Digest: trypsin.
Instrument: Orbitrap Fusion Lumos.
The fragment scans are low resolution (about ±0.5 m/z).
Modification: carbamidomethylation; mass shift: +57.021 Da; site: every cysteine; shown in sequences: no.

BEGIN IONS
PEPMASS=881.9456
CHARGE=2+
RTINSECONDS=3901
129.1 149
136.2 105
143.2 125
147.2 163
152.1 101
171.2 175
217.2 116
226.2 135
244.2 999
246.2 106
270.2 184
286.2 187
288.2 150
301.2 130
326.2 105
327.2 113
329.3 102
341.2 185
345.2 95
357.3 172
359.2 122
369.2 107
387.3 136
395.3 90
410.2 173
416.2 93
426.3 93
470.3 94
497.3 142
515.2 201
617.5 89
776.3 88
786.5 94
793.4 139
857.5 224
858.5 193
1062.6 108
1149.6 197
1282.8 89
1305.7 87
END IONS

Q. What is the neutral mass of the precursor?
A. The expression (m/z − 1.00728) × 2 evaluates to 1761.877 Da.

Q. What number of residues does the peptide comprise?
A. Length: 17 residues.

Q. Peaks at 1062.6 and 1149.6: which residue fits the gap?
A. The interval measures 87.0 and matches serine (S), residue mass 87.0.

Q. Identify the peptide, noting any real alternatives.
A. VADTAGVSDNSEFLIPK (99%)

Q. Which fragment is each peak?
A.
  147.2 y1
  244.2 y2
  357.3 y3
  470.3 y4
  617.5 y5
  1062.6 y9
  1149.6 y10
  1305.7 y12
  171.2 b2
  286.2 b3
  387.3 b4
  515.2 b6
  129.1 y1-H2O
  226.2 y2-H2O
  369.2 b4-H2O
  497.3 b6-H2O
  143.2 a2
  359.2 a4

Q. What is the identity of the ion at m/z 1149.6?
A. m/z 1149.6, ion y10, the last 10 residues (SDNSEFLIPK), charge 1+.